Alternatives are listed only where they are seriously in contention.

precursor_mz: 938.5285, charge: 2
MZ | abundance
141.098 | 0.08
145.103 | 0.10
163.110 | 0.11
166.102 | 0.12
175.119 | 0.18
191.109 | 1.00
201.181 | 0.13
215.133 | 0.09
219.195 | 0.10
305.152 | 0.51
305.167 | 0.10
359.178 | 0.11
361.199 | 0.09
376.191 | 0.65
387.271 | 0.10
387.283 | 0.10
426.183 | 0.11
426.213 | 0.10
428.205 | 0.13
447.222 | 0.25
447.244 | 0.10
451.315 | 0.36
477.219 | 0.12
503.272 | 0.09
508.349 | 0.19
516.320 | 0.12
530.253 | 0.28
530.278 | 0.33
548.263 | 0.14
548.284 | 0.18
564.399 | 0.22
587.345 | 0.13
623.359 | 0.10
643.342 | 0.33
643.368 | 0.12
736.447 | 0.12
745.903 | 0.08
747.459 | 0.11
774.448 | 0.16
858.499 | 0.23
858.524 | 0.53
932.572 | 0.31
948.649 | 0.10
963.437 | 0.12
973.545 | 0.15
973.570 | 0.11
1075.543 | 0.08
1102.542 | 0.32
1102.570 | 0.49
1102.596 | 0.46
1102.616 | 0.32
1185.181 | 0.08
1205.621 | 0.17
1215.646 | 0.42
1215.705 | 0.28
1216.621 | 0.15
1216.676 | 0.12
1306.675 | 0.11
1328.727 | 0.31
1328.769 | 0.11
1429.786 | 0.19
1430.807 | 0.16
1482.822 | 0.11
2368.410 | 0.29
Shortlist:
#1 (itraq8)-AATLIEDGTLAELVR (0.99)
Mods: an iTRAQ 8-plex tag on the N-terminus
Formula: C75[13C]7H142N21[15N]O27
Precursor error: -10.4 ppm
Bond coverage: 10 of 14
Observed mass: 1875.042 Da
Cleavage: one end was not made by the enzyme
Order not fixed by the main ion series: A1-A2, G8-L10, L13-V14
Peak annotations:
- 175.12: y1
- 387.27: y3
- 516.32: y4
- 587.35: y5
- 858.50: y8
- 973.55: y9
- 1102.57: y10
- 1215.65: y11
- 1328.73: y12
- 1429.79: y13
- 1482.82: y14-H2O

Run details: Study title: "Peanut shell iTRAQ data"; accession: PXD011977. In terms of species, the sample is from Arachis hypogaea. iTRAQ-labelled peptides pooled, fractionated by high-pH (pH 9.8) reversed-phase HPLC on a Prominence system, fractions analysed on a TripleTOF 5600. Experimental condition: run type: fraction series; material: shell; extract: high-pH reversed-phase peptide fraction; itraq channels: mixed treatment conditions. Proteins were proteolysed with trypsin. MS used: TripleTOF 5600.